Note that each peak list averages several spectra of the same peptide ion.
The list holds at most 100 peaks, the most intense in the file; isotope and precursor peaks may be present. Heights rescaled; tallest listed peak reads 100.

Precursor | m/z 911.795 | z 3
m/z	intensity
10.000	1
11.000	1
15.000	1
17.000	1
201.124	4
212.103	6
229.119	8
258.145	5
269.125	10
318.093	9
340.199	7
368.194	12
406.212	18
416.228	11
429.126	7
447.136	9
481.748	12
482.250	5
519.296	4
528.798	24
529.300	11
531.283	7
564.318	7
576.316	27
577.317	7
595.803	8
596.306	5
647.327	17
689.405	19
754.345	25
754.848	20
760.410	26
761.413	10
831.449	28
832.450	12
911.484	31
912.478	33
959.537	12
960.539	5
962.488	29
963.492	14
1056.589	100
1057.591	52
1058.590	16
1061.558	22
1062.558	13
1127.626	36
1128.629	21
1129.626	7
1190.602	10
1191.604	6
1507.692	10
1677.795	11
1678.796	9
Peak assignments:
201.124,internal VE-CO
212.103,b2
229.119,internal VE
258.145,y2-NH3
269.125,internal PGN
318.093,internal SDD
368.194,internal PGNV
406.212,y3
416.228,b8^2+
447.136,internal ESDD
481.748,b9^2+
482.250,b9^2+ 13C
519.296,y4
528.798,y10^2+
529.300,y10^2+ 13C
531.283,b10^2+
564.318,y11^2+
576.316,y5
577.317,y5 13C
595.803,b11^2+
596.306,b11^2+ 13C
647.327,b6
689.405,y6
754.345,b14^2+
754.848,b14^2+ 13C
760.410,b7
761.413,b7 13C
831.449,b8
832.450,b8 13C
959.537,y9
960.539,y9 13C
962.488,b9
963.492,b9 13C
1056.589,y10
1057.591,y10 13C
1058.590,y10 13C2
1061.558,b10
1062.558,b10 13C
1127.626,y11
1128.629,y11 13C
1129.626,y11 13C2
1190.602,b11
1191.604,b11 13C
1507.692,b14
1677.795,b16
1678.796,b16 13C
Possible sequences:
1. PNVHQAIAMVESDDVAPGNVLGIMQK - almost certain, 99%
Molecular formula: C117H193N33O38S2
Calculated mass: 2732.3626 Da
Explained intensity: 90%
Bond coverage: 15 of 25
From protein: Protein GrpE (grpE, P09372)
Location: 151-176
Protein's organism: Escherichia coli
Residues the ladder does not order: P1-N2, V3-A6, S12-D14, G18-V20, M24-K26

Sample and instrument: The specimen is from Escherichia coli. Fragmentation: HCD.